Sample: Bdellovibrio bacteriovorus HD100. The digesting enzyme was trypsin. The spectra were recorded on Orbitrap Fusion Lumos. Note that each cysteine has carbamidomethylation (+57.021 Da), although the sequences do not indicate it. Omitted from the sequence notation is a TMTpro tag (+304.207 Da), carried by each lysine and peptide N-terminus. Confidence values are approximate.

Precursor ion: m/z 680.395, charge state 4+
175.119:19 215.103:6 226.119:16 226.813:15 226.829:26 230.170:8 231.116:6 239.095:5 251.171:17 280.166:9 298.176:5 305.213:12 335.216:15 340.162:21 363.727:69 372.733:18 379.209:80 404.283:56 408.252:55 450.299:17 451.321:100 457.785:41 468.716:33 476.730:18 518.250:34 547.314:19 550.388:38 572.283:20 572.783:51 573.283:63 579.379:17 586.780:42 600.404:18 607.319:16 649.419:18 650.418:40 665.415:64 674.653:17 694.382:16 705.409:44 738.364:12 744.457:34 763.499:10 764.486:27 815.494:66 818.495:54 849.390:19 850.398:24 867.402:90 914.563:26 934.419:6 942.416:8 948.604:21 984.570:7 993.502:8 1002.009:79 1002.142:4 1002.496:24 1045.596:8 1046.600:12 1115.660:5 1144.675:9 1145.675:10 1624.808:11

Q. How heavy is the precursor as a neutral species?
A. Using (m/z − 1.00728) × 4, the mass is 2717.551 Da.

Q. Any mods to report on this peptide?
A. No reportable modification.

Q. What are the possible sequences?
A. VPVSGAVMVSTPQNVALVDVK
Posterior probability: 0.99
Not ruled out: none

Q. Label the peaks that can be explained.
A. tag ion at 305.21, int PQN at 340.16, b1 at 404.28, y1 at 451.32, y2 at 550.39, b3 at 600.40, y3 at 665.42, b5 at 744.46, y4 at 764.49, b6 at 815.49, b7 at 914.56, y6 at 948.60, b8 at 1045.60, b9 at 1144.68, b9 M+1 at 1145.68
Probably mixed in: ESAIIPSLYIAQK, 3+, precursor 681.08. Ions: y2 at 579.38, y3 at 650.42, b4 at 705.41, y4 at 763.50, b5 at 818.50, b8 at 1115.66